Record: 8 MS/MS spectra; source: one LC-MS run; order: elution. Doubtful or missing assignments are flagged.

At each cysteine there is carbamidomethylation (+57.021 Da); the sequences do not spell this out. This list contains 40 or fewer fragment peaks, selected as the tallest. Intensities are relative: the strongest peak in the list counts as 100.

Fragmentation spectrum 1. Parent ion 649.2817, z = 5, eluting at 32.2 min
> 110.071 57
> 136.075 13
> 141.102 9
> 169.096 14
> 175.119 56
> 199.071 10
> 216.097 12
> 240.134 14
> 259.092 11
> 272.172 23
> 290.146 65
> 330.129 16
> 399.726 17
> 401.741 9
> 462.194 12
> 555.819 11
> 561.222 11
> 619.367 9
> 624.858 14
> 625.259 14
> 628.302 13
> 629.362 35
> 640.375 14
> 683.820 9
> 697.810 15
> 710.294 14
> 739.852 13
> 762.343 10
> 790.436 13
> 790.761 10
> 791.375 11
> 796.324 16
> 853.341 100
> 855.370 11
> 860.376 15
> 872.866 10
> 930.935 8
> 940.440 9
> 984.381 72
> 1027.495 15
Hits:
* NECNQCK(me2)APK(me2)PDGPGGGPGGSHMGGNYGDDR, probability 0.35
Measured neutral mass: 3241.372 Da
Identified fragments:
> 110.071 57 "Imm-H"
> 136.075 13 "Imm-Y"
> 141.102 9 "int. AP-CO"
> 169.096 14 "int. AP"
> 175.119 56 "y1"
> 199.071 10 "?"
> 216.097 12 "a2"
> 240.134 14 "?"
> 259.092 11 "?"
> 272.172 23 "?"
> 290.146 65 "y2"
> 330.129 16 "?"
> 399.726 17 "?"
> 401.741 9 "?"
> 462.194 12 "y4"
> 555.819 11 "?"
> 561.222 11 "y10 2+"
> 619.367 9 "?"
> 624.858 14 "?"
> 625.259 14 "y5"
> 628.302 13 "?"
> 629.362 35 "?"
> 640.375 14 "?"
> 683.820 9 "b11-NH3 2+"
> 697.810 15 "?"
> 710.294 14 "y14 2+"
> 739.852 13 "?"
> 762.343 10 "?"
> 790.436 13 "?"
> 790.761 10 "?"
> 791.375 11 "?"
> 796.324 16 "y7"
> 853.341 100 "y8"
> 855.370 11 "?"
> 860.376 15 "?"
> 872.866 10 "y19 2+"
> 930.935 8 "?"
> 940.440 9 "?"
> 984.381 72 "y9"
> 1027.495 15 "?"

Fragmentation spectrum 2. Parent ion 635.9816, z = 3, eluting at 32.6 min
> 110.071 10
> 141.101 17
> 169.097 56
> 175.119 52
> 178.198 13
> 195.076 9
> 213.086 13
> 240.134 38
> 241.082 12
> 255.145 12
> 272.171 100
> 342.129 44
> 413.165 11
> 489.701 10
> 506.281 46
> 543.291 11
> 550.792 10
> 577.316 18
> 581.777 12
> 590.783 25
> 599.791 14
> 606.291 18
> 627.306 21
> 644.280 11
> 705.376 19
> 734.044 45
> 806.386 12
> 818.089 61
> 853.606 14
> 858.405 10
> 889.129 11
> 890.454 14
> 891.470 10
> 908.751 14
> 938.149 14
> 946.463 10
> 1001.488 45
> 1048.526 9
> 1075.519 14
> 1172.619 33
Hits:
* TR(me)QE(me)WESAGQQAPHPR, probability 0.55
* TRQE(me)WE(me)SAGQQAPHPR, probability 0.25
* TR(me)QEWE(me)SAGQQAPHPR, probability 0.05
Measured neutral mass: 1904.923 Da
Identified fragments, assuming the first:
> 110.071 10 "Imm-H"
> 141.101 17 "?"
> 169.097 56 "?"
> 175.119 52 "y1"
> 178.198 13 "?"
> 195.076 9 "?"
> 213.086 13 "?"
> 240.134 38 "?"
> 241.082 12 "?"
> 255.145 12 "b2-NH3"
> 272.171 100 "b2"
> 342.129 44 "?"
> 413.165 11 "?"
> 489.701 10 "?"
> 506.281 46 "y4"
> 543.291 11 "b4"
> 550.792 10 "?"
> 577.316 18 "y5"
> 581.777 12 "?"
> 590.783 25 "?"
> 599.791 14 "?"
> 606.291 18 "?"
> 627.306 21 "?"
> 644.280 11 "?"
> 705.376 19 "y6"
> 734.044 45 "?"
> 806.386 12 "?"
> 818.089 61 "?"
> 853.606 14 "?"
> 858.405 10 "b6"
> 889.129 11 "?"
> 890.454 14 "y8"
> 891.470 10 "?"
> 908.751 14 "?"
> 938.149 14 "?"
> 946.463 10 "?"
> 1001.488 45 "?"
> 1048.526 9 "y10"
> 1075.519 14 "?"
> 1172.619 33 "?"

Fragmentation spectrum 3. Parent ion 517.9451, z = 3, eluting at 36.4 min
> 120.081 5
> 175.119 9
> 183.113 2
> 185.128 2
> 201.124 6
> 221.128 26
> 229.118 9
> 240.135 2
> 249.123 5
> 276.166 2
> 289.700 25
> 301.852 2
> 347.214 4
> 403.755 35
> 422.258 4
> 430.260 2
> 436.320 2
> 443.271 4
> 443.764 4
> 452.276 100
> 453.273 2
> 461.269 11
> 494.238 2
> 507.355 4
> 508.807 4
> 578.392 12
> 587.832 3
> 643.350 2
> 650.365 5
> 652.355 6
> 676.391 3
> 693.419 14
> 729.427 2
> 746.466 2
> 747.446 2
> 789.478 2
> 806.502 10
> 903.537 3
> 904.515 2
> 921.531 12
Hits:
* TFEGVDPK(me2)K(me2)TSMR, probability 0.90
Mass error: +0.5 ppm | Matched intensity: 50% | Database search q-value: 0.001 | Measured neutral mass: 1550.813 Da
Identified fragments:
> 120.081 5 "Imm-F"
> 175.119 9 "y1"
> 183.113 2 "?"
> 185.128 2 "?"
> 201.124 6 "?"
> 221.128 26 "a2"
> 229.118 9 "?"
> 240.135 2 "?"
> 249.123 5 "b2"
> 276.166 2 "?"
> 289.700 25 "?"
> 301.852 2 "?"
> 347.214 4 "?"
> 403.755 35 "?"
> 422.258 4 "?"
> 430.260 2 "?"
> 436.320 2 "?"
> 443.271 4 "y7-H2O 2+"
> 443.764 4 "y7-NH3 2+"
> 452.276 100 "y7 2+"
> 453.273 2 "?"
> 461.269 11 "?"
> 494.238 2 "y4"
> 507.355 4 "?"
> 508.807 4 "?"
> 578.392 12 "?"
> 587.832 3 "y10 2+"
> 643.350 2 "y11-H2O 2+"
> 650.365 5 "y5"
> 652.355 6 "y11 2+"
> 676.391 3 "?"
> 693.419 14 "?"
> 729.427 2 "int. PK(me2)K(me2)TSM"
> 746.466 2 "?"
> 747.446 2 "?"
> 789.478 2 "?"
> 806.502 10 "?"
> 903.537 3 "y7"
> 904.515 2 "?"
> 921.531 12 "?"

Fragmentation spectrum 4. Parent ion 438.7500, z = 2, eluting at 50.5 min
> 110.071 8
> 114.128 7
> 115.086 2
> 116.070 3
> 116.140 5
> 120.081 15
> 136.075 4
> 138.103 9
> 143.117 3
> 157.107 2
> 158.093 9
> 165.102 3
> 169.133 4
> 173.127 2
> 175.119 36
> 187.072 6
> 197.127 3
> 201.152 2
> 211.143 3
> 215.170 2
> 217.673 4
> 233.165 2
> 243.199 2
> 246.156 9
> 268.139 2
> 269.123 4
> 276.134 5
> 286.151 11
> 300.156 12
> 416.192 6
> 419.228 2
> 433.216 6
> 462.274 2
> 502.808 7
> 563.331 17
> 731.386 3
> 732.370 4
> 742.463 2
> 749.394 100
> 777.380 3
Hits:
* (me2)-VGELFQR, probability 0.90
Mass error: -1.2 ppm | Matched intensity: 68% | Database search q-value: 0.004 | Measured neutral mass: 875.485 Da
Identified fragments:
> 110.071 8 "?"
> 114.128 7 "?"
> 115.086 2 "?"
> 116.070 3 "?"
> 116.140 5 "?"
> 120.081 15 "Imm-F"
> 136.075 4 "?"
> 138.103 9 "?"
> 143.117 3 "?"
> 157.107 2 "y1-H2O"
> 158.093 9 "y1-NH3"
> 165.102 3 "?"
> 169.133 4 "?"
> 173.127 2 "?"
> 175.119 36 "y1"
> 187.072 6 "int. GE"
> 197.127 3 "?"
> 201.152 2 "?"
> 211.143 3 "?"
> 215.170 2 "?"
> 217.673 4 "?"
> 233.165 2 "?"
> 243.199 2 "?"
> 246.156 9 "?"
> 268.139 2 "?"
> 269.123 4 "?"
> 276.134 5 "int. FQ"
> 286.151 11 "y2-NH3"
> 300.156 12 "int. GEL"
> 416.192 6 "?"
> 419.228 2 "?"
> 433.216 6 "y3-NH3"
> 462.274 2 "?"
> 502.808 7 "?"
> 563.331 17 "y4"
> 731.386 3 "y6-H2O"
> 732.370 4 "y6-NH3"
> 742.463 2 "?"
> 749.394 100 "y6"
> 777.380 3 "?"

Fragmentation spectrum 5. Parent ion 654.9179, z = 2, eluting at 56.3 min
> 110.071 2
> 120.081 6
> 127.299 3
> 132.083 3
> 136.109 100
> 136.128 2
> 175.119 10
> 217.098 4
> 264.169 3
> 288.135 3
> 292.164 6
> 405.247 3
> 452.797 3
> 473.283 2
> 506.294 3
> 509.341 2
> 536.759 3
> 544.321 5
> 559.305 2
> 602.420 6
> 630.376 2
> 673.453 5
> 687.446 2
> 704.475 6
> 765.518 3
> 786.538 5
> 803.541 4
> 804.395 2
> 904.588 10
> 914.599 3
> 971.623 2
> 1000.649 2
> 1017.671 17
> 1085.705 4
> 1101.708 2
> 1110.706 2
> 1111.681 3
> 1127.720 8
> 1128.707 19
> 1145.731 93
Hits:
* (me2+4)-MQLTVK(me2+4)ALQGR, probability 0.90
Mass error: +1.0 ppm | Matched intensity: 82% | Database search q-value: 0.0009 | Measured neutral mass: 1307.821 Da
Identified fragments:
> 110.071 2 "?"
> 120.081 6 "?"
> 127.299 3 "?"
> 132.083 3 "?"
> 136.109 100 "a1"
> 136.128 2 "?"
> 175.119 10 "y1"
> 217.098 4 "?"
> 264.169 3 "a2"
> 288.135 3 "?"
> 292.164 6 "b2"
> 405.247 3 "b3"
> 452.797 3 "y8 2+"
> 473.283 2 "y4"
> 506.294 3 "b4"
> 509.341 2 "y9 2+"
> 536.759 3 "?"
> 544.321 5 "y5"
> 559.305 2 "?"
> 602.420 6 "?"
> 630.376 2 "?"
> 673.453 5 "?"
> 687.446 2 "y6-NH3"
> 704.475 6 "y6"
> 765.518 3 "b6"
> 786.538 5 "?"
> 803.541 4 "y7"
> 804.395 2 "?"
> 904.588 10 "y8"
> 914.599 3 "?"
> 971.623 2 "?"
> 1000.649 2 "y9-NH3"
> 1017.671 17 "y9"
> 1085.705 4 "?"
> 1101.708 2 "?"
> 1110.706 2 "?"
> 1111.681 3 "?"
> 1127.720 8 "y10-H2O"
> 1128.707 19 "y10-NH3"
> 1145.731 93 "y10"

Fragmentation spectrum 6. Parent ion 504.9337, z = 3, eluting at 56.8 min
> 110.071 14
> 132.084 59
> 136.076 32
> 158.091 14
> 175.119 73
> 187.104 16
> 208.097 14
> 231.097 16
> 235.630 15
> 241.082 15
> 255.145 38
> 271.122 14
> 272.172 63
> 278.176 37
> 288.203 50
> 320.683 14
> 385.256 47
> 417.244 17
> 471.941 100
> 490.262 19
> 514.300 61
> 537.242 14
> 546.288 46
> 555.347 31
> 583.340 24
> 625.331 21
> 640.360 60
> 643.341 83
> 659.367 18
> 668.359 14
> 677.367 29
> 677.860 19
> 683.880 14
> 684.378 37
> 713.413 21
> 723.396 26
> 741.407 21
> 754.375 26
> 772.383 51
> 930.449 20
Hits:
* (me2)-MRGPLGTEEELPR, probability 0.90
Mass error: +1.8 ppm | Matched intensity: 65% | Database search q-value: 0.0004 | Measured neutral mass: 1511.779 Da
Identified fragments:
> 110.071 14 "?"
> 132.084 59 "a1"
> 136.076 32 "?"
> 158.091 14 "y1-NH3"
> 175.119 73 "y1"
> 187.104 16 "b3 2+"
> 208.097 14 "?"
> 231.097 16 "int. TE"
> 235.630 15 "b4 2+"
> 241.082 15 "?"
> 255.145 38 "y2-NH3"
> 271.122 14 "?"
> 272.172 63 "y2"
> 278.176 37 "?"
> 288.203 50 "?"
> 320.683 14 "b6 2+"
> 385.256 47 "y3"
> 417.244 17 "?"
> 471.941 100 "?"
> 490.262 19 "?"
> 514.300 61 "y4"
> 537.242 14 "?"
> 546.288 46 "?"
> 555.347 31 "a5"
> 583.340 24 "b5"
> 625.331 21 "y5-H2O"
> 640.360 60 "b6"
> 643.341 83 "y5"
> 659.367 18 "?"
> 668.359 14 "y12-H2O 2+"
> 677.367 29 "y12 2+"
> 677.860 19 "?"
> 683.880 14 "?"
> 684.378 37 "?"
> 713.413 21 "a7"
> 723.396 26 "b7-H2O"
> 741.407 21 "b7"
> 754.375 26 "y6-H2O"
> 772.383 51 "y6"
> 930.449 20 "y8"

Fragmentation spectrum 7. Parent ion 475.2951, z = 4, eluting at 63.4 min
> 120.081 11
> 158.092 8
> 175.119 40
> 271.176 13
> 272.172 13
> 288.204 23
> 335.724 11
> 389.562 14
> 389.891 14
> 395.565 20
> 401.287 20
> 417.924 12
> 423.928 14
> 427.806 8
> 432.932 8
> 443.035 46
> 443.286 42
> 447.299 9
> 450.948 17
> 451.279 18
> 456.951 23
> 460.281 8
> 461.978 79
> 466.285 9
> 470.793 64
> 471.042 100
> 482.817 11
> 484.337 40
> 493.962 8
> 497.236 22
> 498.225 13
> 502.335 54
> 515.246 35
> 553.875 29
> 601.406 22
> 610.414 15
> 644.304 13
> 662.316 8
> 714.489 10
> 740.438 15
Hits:
* ENK(me2)DFIRPK(me2)LVTIIR, probability 0.85
Mass error: -0.0 ppm | Matched intensity: 80% | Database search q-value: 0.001 | Measured neutral mass: 1897.151 Da
Identified fragments:
> 120.081 11 "Imm-F"
> 158.092 8 "y1-NH3"
> 175.119 40 "y1"
> 271.176 13 "y2-NH3"
> 272.172 13 "?"
> 288.204 23 "y2"
> 335.724 11 "?"
> 389.562 14 "?"
> 389.891 14 "?"
> 395.565 20 "b9 3+"
> 401.287 20 "y3"
> 417.924 12 "?"
> 423.928 14 "?"
> 427.806 8 "?"
> 432.932 8 "?"
> 443.035 46 "y14 4+"
> 443.286 42 "y14 4+ 13C"
> 447.299 9 "?"
> 450.948 17 "?"
> 451.279 18 "?"
> 456.951 23 "?"
> 460.281 8 "?"
> 461.978 79 "y11 3+"
> 466.285 9 "b11 3+"
> 470.793 64 "precursor-H2O 4+"
> 471.042 100 "precursor-NH3 4+"
> 482.817 11 "?"
> 484.337 40 "y8 2+"
> 493.962 8 "?"
> 497.236 22 "b4-H2O"
> 498.225 13 "b4-NH3"
> 502.335 54 "y4"
> 515.246 35 "b4"
> 553.875 29 "y9-NH3 2+"
> 601.406 22 "y5"
> 610.414 15 "y10-NH3 2+"
> 644.304 13 "b5-H2O"
> 662.316 8 "b5"
> 714.489 10 "y6"
> 740.438 15 "b12-H2O 2+"

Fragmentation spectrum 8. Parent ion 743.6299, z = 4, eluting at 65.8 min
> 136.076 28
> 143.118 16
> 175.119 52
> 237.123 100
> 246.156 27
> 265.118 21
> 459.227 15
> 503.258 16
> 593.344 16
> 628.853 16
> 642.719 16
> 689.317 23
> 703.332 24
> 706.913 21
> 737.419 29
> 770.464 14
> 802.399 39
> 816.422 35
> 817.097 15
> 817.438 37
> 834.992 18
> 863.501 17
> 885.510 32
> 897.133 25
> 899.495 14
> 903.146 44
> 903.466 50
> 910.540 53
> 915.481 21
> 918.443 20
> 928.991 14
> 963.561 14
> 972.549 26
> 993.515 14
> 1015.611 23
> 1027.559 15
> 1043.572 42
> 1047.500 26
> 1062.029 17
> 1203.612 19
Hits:
* TYEEGLK(me2)HEANNLQLK(me2)EGLQNMEAR, probability 0.35
Measured neutral mass: 2970.490 Da
Identified fragments:
> 136.076 28 "Imm-Y"
> 143.118 16 "?"
> 175.119 52 "y1"
> 237.123 100 "a2"
> 246.156 27 "y2"
> 265.118 21 "b2"
> 459.227 15 "?"
> 503.258 16 "?"
> 593.344 16 "?"
> 628.853 16 "?"
> 642.719 16 "?"
> 689.317 23 "?"
> 703.332 24 "?"
> 706.913 21 "?"
> 737.419 29 "?"
> 770.464 14 "?"
> 802.399 39 "?"
> 816.422 35 "?"
> 817.097 15 "y21 3+"
> 817.438 37 "y21 3+ 13C"
> 834.992 18 "?"
> 863.501 17 "?"
> 885.510 32 "?"
> 897.133 25 "?"
> 899.495 14 "?"
> 903.146 44 "y23 3+"
> 903.466 50 "?"
> 910.540 53 "?"
> 915.481 21 "?"
> 918.443 20 "y8"
> 928.991 14 "y16 2+"
> 963.561 14 "?"
> 972.549 26 "?"
> 993.515 14 "y17 2+"
> 1015.611 23 "?"
> 1027.559 15 "?"
> 1043.572 42 "?"
> 1047.500 26 "y9"
> 1062.029 17 "y18 2+"
> 1203.612 19 "y10"

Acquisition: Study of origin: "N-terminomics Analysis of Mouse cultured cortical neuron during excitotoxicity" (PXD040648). Sample from Mus musculus. Proteins were subjected to digestion with trypsin. Spectra were recorded on LTQ Orbitrap using HCD fragmentation.